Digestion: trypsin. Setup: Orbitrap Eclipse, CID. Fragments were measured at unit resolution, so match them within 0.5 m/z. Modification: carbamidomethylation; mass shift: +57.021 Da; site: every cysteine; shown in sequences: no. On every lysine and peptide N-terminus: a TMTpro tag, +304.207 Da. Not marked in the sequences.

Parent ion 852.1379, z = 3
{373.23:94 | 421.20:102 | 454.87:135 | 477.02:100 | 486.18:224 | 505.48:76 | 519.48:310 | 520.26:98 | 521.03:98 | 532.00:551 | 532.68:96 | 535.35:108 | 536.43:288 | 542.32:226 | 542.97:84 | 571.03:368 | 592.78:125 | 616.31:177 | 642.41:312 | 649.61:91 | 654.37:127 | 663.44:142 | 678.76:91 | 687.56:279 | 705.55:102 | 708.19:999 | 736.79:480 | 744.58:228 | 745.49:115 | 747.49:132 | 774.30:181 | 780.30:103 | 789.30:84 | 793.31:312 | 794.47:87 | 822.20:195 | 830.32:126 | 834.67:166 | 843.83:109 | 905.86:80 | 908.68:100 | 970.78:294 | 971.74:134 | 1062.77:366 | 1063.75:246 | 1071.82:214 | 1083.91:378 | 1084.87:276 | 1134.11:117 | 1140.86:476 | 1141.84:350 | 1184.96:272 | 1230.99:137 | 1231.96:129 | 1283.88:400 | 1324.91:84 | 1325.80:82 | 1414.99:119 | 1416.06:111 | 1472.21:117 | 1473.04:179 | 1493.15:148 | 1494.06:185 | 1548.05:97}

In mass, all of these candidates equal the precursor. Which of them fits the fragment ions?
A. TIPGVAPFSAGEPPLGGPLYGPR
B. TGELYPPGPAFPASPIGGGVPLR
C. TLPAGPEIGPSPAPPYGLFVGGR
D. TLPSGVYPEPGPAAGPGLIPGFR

C, that is, TLPAGPEIGPSPAPPYGLFVGGR.

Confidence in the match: near certain
Matched peaks: b2 (519.48), y10(2+) (532.00), y5 (535.35), b9(2+) (571.03), y12(2+) (616.31), b4 or y7-H2O (687.56), y7 (705.55), y14(2+) (708.19), y15(2+) (736.79), b5 (744.58), b5 iso1 (745.49), y16(2+) (793.31), y18(2+) (905.86), b7 (970.78), b7 iso1 (971.74), y10 (1062.77), y10 iso1 (1063.75), b8 (1083.91), b8 iso1 (1084.87), b20(2+) (1134.11), b9 (1140.86), b9 iso1 (1141.84), b11 (1324.91), b11 iso1 (1325.80), y14 (1414.99), y14 iso1 (1416.06), b13 (1493.15)